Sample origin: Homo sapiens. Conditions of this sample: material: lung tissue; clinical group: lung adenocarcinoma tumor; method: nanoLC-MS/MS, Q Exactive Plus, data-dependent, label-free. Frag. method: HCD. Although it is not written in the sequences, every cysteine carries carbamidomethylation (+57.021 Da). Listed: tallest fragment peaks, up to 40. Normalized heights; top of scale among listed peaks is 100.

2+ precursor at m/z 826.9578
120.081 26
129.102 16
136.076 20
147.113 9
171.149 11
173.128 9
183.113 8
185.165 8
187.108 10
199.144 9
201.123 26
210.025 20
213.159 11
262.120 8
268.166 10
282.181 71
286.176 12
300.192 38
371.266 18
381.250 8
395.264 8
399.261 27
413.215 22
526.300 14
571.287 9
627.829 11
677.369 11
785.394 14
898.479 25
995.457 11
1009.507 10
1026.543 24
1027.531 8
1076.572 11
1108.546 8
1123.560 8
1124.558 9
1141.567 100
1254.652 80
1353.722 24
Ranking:
- LSVVLN(deam)QLCVLHEK [0.85]
- LSVVLNQ(deam)LCVLHEK [0.15]
Same sequence; the site is what is uncertain.
PTMs: deamidation on N6 | Calculated monoisotopic mass: 1651.8967 Da | Intensity explained: 85% | Bonds covered: 10 of 13 | Source protein: Albumin (ALB, P02768) | Taxon: Homo sapiens | Stretches of unproven order: L1-S2, C9-V10, H12-E13
Labelled peaks for the first candidate:
120.081 26 unassigned
129.102 16 y(1)-H2O
136.076 20 unassigned
147.113 9 y(1)
171.149 11 int(VV-CO)
173.128 9 a(2)
183.113 8 b(2)-H2O
185.165 8 int(VL-CO)
187.108 10 int(SV)
199.144 9 int(VV)
201.123 26 b(2)
210.025 20 unassigned
213.159 11 int(VL)
262.120 8 unassigned
268.166 10 int(SVV-H2O)
282.181 71 b(3)-H2O
286.176 12 int(SVV)
300.192 38 b(3)
371.266 18 a(4)
381.250 8 b(4)-H2O
395.264 8 unassigned
399.261 27 b(4)
413.215 22 y(3)
526.300 14 y(4)
571.287 9 y(9)^2+
627.829 11 y(10)^2+
677.369 11 y(11)^2+
785.394 14 y(6)
898.479 25 y(7)
995.457 11 unassigned
1009.507 10 y(8)-NH3
1026.543 24 y(8)
1027.531 8 unassigned
1076.572 11 unassigned
1108.546 8 unassigned
1123.560 8 y(9)-H2O
1124.558 9 y(9)-H2O iso1
1141.567 100 y(9)
1254.652 80 y(10)
1353.722 24 y(11)